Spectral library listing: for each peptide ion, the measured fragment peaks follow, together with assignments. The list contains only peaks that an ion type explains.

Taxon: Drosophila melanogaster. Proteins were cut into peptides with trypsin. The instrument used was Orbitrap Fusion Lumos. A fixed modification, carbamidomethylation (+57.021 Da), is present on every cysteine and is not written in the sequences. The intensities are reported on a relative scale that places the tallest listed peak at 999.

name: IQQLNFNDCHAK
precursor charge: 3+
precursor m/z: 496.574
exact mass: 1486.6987
  Ion m/z     Abund     label
-----------------------------
 1228.546       999 y(10)-H2O
  891.374       827      y(7)
 1005.412       810      y(8)
  744.309       740      y(6)
 1356.607       620 y(11)-H2O
  630.268       449      y(5)
  242.149       310      b(2)
  515.243       243      y(4)
  615.279       228 y(10)-NH3++
 1118.510       204      y(9)
  225.123       181  b(2)-NH3
  214.154       175      a(2)
  679.309       173 y(11)-NH3++
  370.209       158      b(3)
  988.393       158  y(8)-NH3
  727.288       152  y(6)-NH3
  874.363       119  y(7)-NH3
  353.184       114  b(3)-NH3
  355.208       113      y(3)
  503.218       110    y(8)++
  218.150       107      y(2)
  257.125        97    int QQ
  494.701        79 y(8)-NH3++
  129.101        77  y(1)-H2O
  623.791        76   y(10)++
  147.111        72      y(1)
  228.133        63    int LN
  551.248        56 y(9)-NH3++
Confidence: 99%

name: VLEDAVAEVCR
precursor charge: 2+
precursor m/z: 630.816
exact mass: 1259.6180
  Ion m/z     Abund     label
-----------------------------
 1048.468       999      y(9)
  634.297       707      y(5)
  919.427       496      y(8)
  733.369       355      y(6)
  185.164       315      a(2)
  804.402       278      y(7)
  213.159       202      b(2)
  563.256       134      y(4)
  434.221       103      y(3)
 1161.571       101     y(10)
  528.266        72      b(5)
 1030.464        65  y(9)-H2O
  500.270        47      a(5)
  358.158        47   int LED
  415.180        45  int EDAV
  429.199        34  int LEDA
  335.149        34      y(2)
  316.112        34   int EDA
  286.139        26   int DAV
Confidence: 99%